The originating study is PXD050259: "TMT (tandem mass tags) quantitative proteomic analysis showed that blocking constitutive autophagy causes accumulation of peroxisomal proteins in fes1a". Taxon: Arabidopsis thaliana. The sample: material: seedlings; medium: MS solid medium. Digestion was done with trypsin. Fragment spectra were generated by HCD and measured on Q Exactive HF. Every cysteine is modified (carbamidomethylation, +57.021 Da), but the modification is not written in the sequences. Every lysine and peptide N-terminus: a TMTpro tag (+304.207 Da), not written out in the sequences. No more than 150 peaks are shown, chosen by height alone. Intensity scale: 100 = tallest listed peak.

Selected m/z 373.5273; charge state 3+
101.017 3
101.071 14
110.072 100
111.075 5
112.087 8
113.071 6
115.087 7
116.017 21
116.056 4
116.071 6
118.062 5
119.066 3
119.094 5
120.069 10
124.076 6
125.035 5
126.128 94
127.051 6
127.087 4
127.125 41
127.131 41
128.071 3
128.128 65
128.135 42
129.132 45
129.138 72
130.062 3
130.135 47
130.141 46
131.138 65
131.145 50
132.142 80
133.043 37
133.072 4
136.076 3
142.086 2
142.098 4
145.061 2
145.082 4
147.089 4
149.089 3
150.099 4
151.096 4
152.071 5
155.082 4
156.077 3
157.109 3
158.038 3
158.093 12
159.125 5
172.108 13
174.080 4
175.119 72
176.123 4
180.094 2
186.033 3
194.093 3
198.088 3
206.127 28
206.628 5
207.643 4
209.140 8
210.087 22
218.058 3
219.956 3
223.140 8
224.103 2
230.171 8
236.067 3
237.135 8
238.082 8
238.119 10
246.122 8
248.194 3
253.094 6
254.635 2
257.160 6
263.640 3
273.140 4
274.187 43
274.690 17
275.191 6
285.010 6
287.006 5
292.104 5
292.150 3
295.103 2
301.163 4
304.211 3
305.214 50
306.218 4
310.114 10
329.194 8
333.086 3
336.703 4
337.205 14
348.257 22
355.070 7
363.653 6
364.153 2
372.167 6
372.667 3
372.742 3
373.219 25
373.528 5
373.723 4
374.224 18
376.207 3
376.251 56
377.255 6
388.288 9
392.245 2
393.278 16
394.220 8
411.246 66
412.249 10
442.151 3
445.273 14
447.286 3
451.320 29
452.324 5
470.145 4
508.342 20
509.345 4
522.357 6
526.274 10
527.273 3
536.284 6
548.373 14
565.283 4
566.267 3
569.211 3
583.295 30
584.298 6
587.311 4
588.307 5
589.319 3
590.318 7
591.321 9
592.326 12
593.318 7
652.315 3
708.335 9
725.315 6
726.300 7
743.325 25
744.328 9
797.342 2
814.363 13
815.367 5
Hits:
#1 ACGDHVR	secure, 99%
Modified residues: only the fixed ones; Molecular formula: C39[13C]7H76N14[15N]2O14S; Calculated mass: 1117.5623 Da; From protein: Alpha,alpha-trehalose-phosphate synthase [UDP-forming] 5 (TPS5, O23617); Residues: 547-553; Neutral mass: 1117.560 Da; Order taken from the database: none
Labelled peaks: imm. H at 110.072, tag reporter at 126.128, tag reporter at 132.142, tag reporter at 129.138, y1 at 175.119, y3 at 411.246, tag reporter at 131.138, tag reporter at 128.128, b1 at 376.251, cleaved tag at 305.214, tag reporter at 131.145, tag reporter at 130.135, tag reporter at 130.141, tag reporter at 129.132, y2 at 274.187, tag reporter at 128.135, tag reporter at 127.125, tag reporter at 127.131, imm. C(cam) at 133.043, y5 at 583.295, y3 2+ at 206.127, y6 at 743.325, a1 at 348.257, y1-NH3 at 158.093, y4 at 526.274, y3 isotope at 412.249, internal GDH at 310.114, b4 at 708.335, y6 isotope at 744.328, y3-NH3 at 394.220, imm. R-NH3 at 112.087, internal HV at 237.135, internal HV-CO at 209.140, y6-NH3 at 726.300, y2 isotope at 275.191, y2-NH3 at 257.160, y6-NH3 2+ at 363.653, y5 isotope at 584.298, internal DH at 253.094, b2 at 536.284, y6-H2O at 725.315, b1 isotope at 377.255, y3 2+ isotope at 206.628, imm. H isotope at 111.075, p 3+ at 373.528, internal CGDH at 470.145, y5-H2O at 565.283, y1 isotope at 176.123, cleaved tag isotope at 306.218, y1-H2O at 157.109, internal CG at 218.058, y5-NH3 at 566.267, y4 isotope at 527.273, y4 2+ at 263.640, y5 2+ at 292.150, internal CGD at 333.086, y4-H2O 2+ at 254.635, y6-NH3 2+ isotope at 364.153